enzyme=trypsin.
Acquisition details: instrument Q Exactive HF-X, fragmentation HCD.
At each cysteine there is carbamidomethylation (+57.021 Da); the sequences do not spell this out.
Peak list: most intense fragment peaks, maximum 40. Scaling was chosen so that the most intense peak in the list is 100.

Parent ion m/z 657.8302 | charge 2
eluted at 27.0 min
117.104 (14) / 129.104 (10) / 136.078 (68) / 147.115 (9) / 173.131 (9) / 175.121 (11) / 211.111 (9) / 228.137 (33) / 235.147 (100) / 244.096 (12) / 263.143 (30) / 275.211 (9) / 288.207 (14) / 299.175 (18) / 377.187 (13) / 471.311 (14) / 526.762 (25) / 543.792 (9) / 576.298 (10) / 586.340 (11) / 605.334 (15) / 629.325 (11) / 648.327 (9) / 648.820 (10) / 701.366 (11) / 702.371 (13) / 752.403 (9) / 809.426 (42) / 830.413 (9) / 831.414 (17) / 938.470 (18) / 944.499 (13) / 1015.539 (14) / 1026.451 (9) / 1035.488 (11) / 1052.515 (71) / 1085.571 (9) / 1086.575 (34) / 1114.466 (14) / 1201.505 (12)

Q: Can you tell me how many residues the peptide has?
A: Its length is 12 residues.

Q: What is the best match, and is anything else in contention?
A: YVNEGFSGGEKK
Confidence: 99%

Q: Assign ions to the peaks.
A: y(1)-H2O+ = 129.10, immonium Y = 136.08, y(1)+ = 147.12, a(2)+ = 235.15, internal NE = 244.10, b(2)+ = 263.14, y(2)+ = 275.21, b(3)+ = 377.19, y(10)++ = 526.76, y(11)++ = 576.30, y(6)+ = 605.33, precursor-H2O++ = 648.82, y(7)+ = 752.40, y(8)+ = 809.43, y(9)+ = 938.47, y(10)-NH3+ = 1035.49, y(10)+ = 1052.52

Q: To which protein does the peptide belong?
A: Fe-S cluster assembly ATPase SufC (sufC, A0A291KH10, Brochothrix thermosphacta), residues 143 to 154.

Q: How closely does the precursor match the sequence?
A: Compared with the calculated m/z (657.8199), the error amounts to +15.7 ppm.